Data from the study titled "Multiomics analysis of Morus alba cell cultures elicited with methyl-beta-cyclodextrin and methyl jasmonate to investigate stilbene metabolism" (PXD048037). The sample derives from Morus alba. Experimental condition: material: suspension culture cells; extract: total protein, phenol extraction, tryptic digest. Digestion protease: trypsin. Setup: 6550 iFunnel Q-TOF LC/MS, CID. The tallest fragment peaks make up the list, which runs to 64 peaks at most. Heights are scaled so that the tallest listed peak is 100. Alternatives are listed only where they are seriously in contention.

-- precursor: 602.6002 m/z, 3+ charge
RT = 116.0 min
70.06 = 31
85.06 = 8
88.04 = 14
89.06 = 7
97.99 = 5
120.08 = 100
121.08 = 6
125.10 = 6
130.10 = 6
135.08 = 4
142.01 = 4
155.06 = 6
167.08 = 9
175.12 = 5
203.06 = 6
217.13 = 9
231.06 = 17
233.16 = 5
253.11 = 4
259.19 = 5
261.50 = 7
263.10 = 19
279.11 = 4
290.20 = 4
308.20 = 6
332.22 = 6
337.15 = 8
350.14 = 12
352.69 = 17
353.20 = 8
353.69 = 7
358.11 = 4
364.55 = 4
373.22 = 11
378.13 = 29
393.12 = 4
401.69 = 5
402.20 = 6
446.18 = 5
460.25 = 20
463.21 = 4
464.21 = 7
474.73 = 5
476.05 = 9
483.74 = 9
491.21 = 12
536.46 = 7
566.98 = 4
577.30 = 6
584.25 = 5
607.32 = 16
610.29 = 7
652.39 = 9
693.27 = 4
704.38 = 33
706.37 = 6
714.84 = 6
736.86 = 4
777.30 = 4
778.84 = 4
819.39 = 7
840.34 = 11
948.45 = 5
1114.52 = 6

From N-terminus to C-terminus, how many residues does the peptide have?
Length: 15 residues.

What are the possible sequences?
DDFLSDFFDPFSPTR (90%)

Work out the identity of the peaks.
373.22 is y3 | 460.25 is y4 | 607.32 is y5 | 704.38 is y6 | 352.69 is y6²⁺ | 819.39 is y7 | 483.74 is y8²⁺ | 714.84 is y12²⁺ | 231.06 is b2 | 378.13 is b3 | 491.21 is b4 | 693.27 is b6 | 840.34 is b7 | 401.69 is y7-NH3²⁺ | 948.45 is y8-H2O | 474.73 is y8-H2O²⁺ | 88.04 is a1 | 203.06 is a2 | 350.14 is a3 | 70.06 is immonium P | 120.08 is immonium F

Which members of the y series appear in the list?
y3, y4, y5, y6, y7, y8 and y12.

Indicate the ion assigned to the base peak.
The identity of the m/z 120.08 peak is immonium F: the immonium ion of phenylalanine.

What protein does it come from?
SHSP domain-containing protein (L484_001270, W9T1J8, Morus notabilis), residues 73 to 87.